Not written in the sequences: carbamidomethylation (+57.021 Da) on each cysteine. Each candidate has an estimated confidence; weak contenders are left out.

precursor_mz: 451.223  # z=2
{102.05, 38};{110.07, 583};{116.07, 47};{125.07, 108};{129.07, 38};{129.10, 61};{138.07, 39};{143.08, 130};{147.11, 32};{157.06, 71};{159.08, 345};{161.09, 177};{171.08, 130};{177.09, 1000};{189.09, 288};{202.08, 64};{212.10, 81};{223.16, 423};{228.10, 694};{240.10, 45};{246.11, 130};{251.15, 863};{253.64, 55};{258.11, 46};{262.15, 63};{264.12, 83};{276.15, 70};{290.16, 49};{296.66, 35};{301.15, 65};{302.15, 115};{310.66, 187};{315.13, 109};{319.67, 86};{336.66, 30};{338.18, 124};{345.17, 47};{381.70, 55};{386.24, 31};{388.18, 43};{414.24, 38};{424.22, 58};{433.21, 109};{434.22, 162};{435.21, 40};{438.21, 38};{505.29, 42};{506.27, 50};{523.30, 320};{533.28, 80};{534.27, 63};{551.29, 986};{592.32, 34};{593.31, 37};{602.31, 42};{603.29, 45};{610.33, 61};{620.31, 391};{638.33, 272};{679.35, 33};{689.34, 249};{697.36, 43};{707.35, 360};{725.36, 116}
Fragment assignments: y2+ 177.09 | b5+ 551.29 | b2+ 251.15 | imm(H) 110.07 | a2+ 223.16 | b6-H2O+ 620.31 | b7-H2O+ 707.35 | y2-H2O+ 159.08 | a5+ 523.30 | ST internal 189.09 | b6+ 638.33 | b6-H2O++ 310.66 | ST-CO internal 161.09 | b4-H2O+ 434.22 | ST-H2O internal 171.08 | y3-H2O+ 246.11 | b3+ 338.18 | b7+ 725.36 | b6++ 319.67 | y3+ 264.12 | b5-H2O+ 533.28 | b5++ 276.15 | SNV internal 301.15 | SN internal 202.08 | b5-NH3+ 534.27 | a6+ 610.33 | a7+ 697.36 | SNVS internal 388.18
Interpretation: HLSNVSSTG (0.98)
Elemental formula: C36H60N12O15
Calculated monoisotopic mass: 900.4301 Da
Backbone bonds with an ion: 5 of 8
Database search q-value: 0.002
Species: Homo sapiens
Observed mass: 900.431 Da
Peptide ends: one end was not made by the enzyme

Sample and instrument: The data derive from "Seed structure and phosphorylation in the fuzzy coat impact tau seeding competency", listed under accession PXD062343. Organism of origin: Homo sapiens. Experimental condition: treatment: GSK3 beta + SAPK4 (MAPK13) + CK1 delta kinases. Proteolysis: trypsin. Instrument and fragmentation method: Orbitrap Exploris 480, HCD.